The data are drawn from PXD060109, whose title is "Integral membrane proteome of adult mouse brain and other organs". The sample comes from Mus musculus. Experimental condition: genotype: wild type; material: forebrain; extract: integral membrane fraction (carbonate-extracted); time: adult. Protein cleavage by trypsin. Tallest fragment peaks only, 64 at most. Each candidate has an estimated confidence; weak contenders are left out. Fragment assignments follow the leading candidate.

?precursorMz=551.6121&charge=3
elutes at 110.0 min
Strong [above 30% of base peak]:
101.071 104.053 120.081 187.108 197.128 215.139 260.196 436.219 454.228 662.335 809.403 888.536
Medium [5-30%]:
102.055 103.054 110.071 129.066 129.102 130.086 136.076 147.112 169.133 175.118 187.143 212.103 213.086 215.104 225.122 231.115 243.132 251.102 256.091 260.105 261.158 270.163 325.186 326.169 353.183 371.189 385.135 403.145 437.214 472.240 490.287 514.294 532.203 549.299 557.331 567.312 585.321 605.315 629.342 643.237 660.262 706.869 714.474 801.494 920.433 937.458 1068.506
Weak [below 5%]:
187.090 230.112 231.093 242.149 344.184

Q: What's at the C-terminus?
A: The residue is lysine (K).

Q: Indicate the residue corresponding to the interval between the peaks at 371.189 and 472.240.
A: A gap of 101.051 fits threonine (T), residue mass 101.048.

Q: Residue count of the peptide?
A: Residues: 14.

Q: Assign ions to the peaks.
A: y1 = 147.112 | y2 = 260.196 | y4 = 490.287 | y5 = 605.315 | y6 = 662.335 | y7 = 809.403 | y8 = 937.458 | y9 = 1068.506 | b2 = 243.132 | b3 = 371.189 | b4 = 472.240 | b5 = 585.321 | y1-H2O = 129.102 | y1-NH3 = 130.086 | y8-NH3 = 920.433 | b2-H2O = 225.122 | b3-H2O = 353.183 | b4-H2O = 454.228 | b5-H2O = 567.312 | a1 = 102.055 | a2 = 215.139 | a5 = 557.331 | int QT-H2O = 212.103 | int QT = 230.112 | int IQ = 242.149 | int MQ = 260.105 | int GDTE = 403.145 | immonium Q = 101.071 | immonium M = 104.053 | immonium F = 120.081

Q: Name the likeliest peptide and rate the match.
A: EIQTIMQFGDTEIK
Certainty: 99%

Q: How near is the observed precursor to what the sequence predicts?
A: Error +1.1 ppm vs. calculated m/z 551.6115.

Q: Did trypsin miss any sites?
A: None were missed.